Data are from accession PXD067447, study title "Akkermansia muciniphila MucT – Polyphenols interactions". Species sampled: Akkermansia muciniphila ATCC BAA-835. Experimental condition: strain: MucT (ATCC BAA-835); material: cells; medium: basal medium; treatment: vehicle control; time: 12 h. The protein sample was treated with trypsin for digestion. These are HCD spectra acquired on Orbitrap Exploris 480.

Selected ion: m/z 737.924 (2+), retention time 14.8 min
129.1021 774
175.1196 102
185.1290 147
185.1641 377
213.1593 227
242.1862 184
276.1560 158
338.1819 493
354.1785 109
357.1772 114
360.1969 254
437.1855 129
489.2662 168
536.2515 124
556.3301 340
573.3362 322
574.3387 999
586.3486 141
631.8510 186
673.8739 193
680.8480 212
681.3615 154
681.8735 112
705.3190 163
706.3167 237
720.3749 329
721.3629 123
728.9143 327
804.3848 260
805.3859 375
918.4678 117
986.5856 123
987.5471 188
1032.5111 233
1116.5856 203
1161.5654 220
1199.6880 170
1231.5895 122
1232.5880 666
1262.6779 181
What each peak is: 276.1560 (y2), 489.2662 (y4), 1262.6779 (y11), 631.8510 (y11^2+), 213.1593 (b2), 986.5856 (b9), 1199.6880 (b11), 129.1021 (y1-18), 185.1641 (a2), 728.9143 (prec-18^2+)
Top candidate: IVFADRGKVNVEK
Probability correct: 90%
Runners-up: none in contention
Mods: none
Elemental formula: C66H111N19O19
Monoisotopic mass: 1473.8304 Da
Bonds covered: 3 of 12
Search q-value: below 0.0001
Taxon: Akkermansia muciniphila
Residues whose order the peaks leave open: I1-V2, F3-V9, N10-V11, E12-K13